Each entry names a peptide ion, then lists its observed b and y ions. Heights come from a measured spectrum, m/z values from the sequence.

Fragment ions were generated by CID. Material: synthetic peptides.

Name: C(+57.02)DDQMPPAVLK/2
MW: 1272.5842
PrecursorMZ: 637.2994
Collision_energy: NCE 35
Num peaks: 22
260.20 80 y2
264.18 7 y5²⁺
276.06 62 b2
359.27 68 y3
378.23 8 y7²⁺
391.09 78 b3
430.30 17 y4
442.26 11 y8²⁺
519.15 156 b4
527.36 61 y5
557.28 38 y10²⁺
624.41 999 y6
650.19 283 b5
747.24 30 b6
755.45 196 y7
844.30 13 b7
883.51 60 y8
915.33 70 b8
998.53 110 y9
1014.40 143 b9
1113.56 8 y10
1127.49 76 b10

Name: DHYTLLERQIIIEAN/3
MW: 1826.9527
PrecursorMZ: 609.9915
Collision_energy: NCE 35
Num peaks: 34
204.10 40 y2
253.09 5 b2
259.11 1 b4²⁺
333.14 84 y3
372.19 2 b6²⁺
416.16 3 b3
436.71 4 b7²⁺
446.22 85 y4
514.76 12 b8²⁺
517.20 5 b4
559.31 46 y5
578.79 42 b9²⁺
630.29 4 b5
635.33 135 b10²⁺
656.39 12 y11²⁺
672.39 8 y6
691.88 455 b11²⁺
706.91 23 y12²⁺
743.37 8 b6
748.42 470 b12²⁺
788.44 5 y13²⁺
800.45 18 y7
812.94 999 b13²⁺
848.46 599 b14²⁺
872.41 3 b7
956.55 12 y8
1028.52 3 b8
1085.59 5 y9
1156.57 2 b9
1198.68 1 y10
1269.66 11 b10
1382.74 10 b11
1412.81 1 y12
1624.87 1 b13

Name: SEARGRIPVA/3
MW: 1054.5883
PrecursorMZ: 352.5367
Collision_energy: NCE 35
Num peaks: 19
189.12 14 y2
217.08 19 b2
222.61 1 b4²⁺
251.12 1 b5²⁺
278.18 1 y5²⁺
286.18 4 y3
288.12 1 b3
306.70 21 y6²⁺
329.17 5 b6²⁺
384.75 2 y7²⁺
385.72 89 b7²⁺
399.26 4 y4
420.26 97 y8²⁺
434.24 19 b8²⁺
444.22 2 b4
483.78 999 b9²⁺
501.24 1 b5
555.36 1 y5
612.38 1 y6

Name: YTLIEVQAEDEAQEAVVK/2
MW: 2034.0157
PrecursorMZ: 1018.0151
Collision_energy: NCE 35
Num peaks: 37
345.25 86 y3
378.20 29 b3
416.29 132 y4
491.29 66 b4
545.33 163 y5
559.27 4 y10²⁺
620.33 128 b5
658.82 13 y12²⁺
673.39 208 y6
708.35 19 y13²⁺
719.40 261 b6
744.43 265 y7
772.88 36 y14²⁺
829.42 178 y15²⁺
847.46 292 b7
873.47 200 y8
885.96 79 y16²⁺
918.49 267 b8
936.48 25 y17²⁺
988.49 547 y9
1047.54 161 b9
1117.54 685 y10
1162.56 107 b10
1188.57 999 y11
1291.61 131 b11
1316.63 774 y12
1362.64 111 b12
1415.70 448 y13
1490.70 119 b13
1544.74 399 y14
1619.74 117 b14
1657.83 49 y15
1690.78 146 b15
1770.91 6 y16
1789.85 188 b16
1871.96 12 y17
1888.92 90 b17

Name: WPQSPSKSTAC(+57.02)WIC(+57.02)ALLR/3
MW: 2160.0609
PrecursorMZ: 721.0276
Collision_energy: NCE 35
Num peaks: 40
284.14 83 b2
288.20 81 y2
316.68 21 y5²⁺
373.22 68 y6²⁺
401.29 88 y3
406.21 15 b7²⁺
412.20 77 b3
466.26 92 y7²⁺
472.32 232 y4
499.23 105 b4
500.25 39 b9²⁺
535.77 57 b10²⁺
546.28 185 y8²⁺
596.28 50 b5
615.78 103 b11²⁺
632.32 999 y10²⁺
632.35 999 y5
675.84 66 y11²⁺
683.31 204 b6
739.88 23 y12²⁺
745.44 537 y6
765.36 123 b13²⁺
783.40 79 y13²⁺
811.41 72 b7
831.93 687 y14²⁺
845.38 63 b14²⁺
898.44 109 b8
931.52 600 y7
937.44 106 b16²⁺
939.47 473 y16²⁺
988.00 591 y17²⁺
993.98 88 b17²⁺
999.49 57 b9
1070.53 81 b10
1091.55 157 y8
1162.59 58 y9
1230.56 52 b11
1263.63 18 y10
1416.64 27 b12
1529.72 10 b13

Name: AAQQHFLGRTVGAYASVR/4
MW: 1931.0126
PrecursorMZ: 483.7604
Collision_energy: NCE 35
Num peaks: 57
136.07 7 Imm-Y
143.08 40 b2
175.12 29 y1
181.11 13 y3²⁺
216.63 33 y4²⁺
268.63 15 b5²⁺
271.14 22 b3
274.19 46 y2
298.16 116 y5²⁺
333.68 10 y6²⁺
337.18 15 b9³⁺
342.17 19 b6²⁺
360.54 45 y10³⁺
361.22 386 y3
362.19 66 y7²⁺
379.54 8 y11³⁺
398.71 37 b7²⁺
399.20 48 b4
403.89 15 b11³⁺
411.73 16 y8²⁺
417.24 27 y12³⁺
422.89 34 b12³⁺
427.22 25 b8²⁺
432.26 384 y4
446.57 157 b13³⁺
462.25 94 y9²⁺
466.26 227 y13³⁺
500.93 75 b14³⁺
505.27 15 b9²⁺
511.95 104 y14³⁺
524.61 70 b15³⁺
536.26 28 b5
540.30 6 y10²⁺
553.62 30 b16³⁺
554.63 267 y15³⁺
555.79 156 b10²⁺
568.81 239 y11²⁺
595.32 157 y5
605.33 41 b11²⁺
625.35 134 y12²⁺
633.84 96 b12²⁺
666.36 21 y6
669.36 999 b13²⁺
683.33 10 b6
698.89 57 y13²⁺
723.38 30 y7
750.89 512 b14²⁺
767.42 40 y14²⁺
786.41 127 b15²⁺
796.41 3 b7
822.45 4 y8
831.45 9 y15²⁺
853.43 2 b8
879.46 3 b17²⁺
895.48 1 y16²⁺
923.49 4 y9
1209.65 1 b11